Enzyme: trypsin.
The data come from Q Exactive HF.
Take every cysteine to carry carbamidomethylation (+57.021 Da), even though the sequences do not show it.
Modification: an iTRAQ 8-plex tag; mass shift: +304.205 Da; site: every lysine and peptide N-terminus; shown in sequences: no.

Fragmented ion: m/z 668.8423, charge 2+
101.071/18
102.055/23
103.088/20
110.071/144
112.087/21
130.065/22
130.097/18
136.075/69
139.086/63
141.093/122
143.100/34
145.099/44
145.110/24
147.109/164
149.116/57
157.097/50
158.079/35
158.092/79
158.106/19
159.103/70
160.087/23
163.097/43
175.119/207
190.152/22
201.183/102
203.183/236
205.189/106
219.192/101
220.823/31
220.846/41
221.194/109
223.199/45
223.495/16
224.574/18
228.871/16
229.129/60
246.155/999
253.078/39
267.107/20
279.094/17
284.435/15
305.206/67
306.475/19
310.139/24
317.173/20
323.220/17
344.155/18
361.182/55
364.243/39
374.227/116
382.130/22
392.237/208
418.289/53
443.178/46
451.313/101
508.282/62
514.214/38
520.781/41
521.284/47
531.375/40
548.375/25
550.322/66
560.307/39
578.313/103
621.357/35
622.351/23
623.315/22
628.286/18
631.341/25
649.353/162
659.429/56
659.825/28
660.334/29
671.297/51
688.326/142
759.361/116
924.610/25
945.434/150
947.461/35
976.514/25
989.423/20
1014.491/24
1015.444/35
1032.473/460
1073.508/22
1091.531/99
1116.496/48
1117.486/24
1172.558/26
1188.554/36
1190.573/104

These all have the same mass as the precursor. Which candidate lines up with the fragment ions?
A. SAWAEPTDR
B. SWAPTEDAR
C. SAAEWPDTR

Answer: B
Series b and y, matched ions: 5 for A, 11 for B and 3 for C.

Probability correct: 0.99
Fragment annotation:
mz,ion
102.06,imm(E)
112.09,imm(R-NH3)
158.09,y1-NH3
175.12,y1
229.13,y2-NH3
246.16,y2
344.16,y3-NH3
361.18,y3
364.24,a1
392.24,b1
443.18,internal PTED
514.21,internal PTEDA
550.32,a2
560.31,b2-H2O
578.31,b2
621.36,a3
631.34,b3-H2O
649.35,b3
660.33,prec-NH3++
671.30,y6-NH3
688.33,y6
759.36,y7
945.43,y8
976.51,b6
1073.51,b7-H2O
1091.53,b7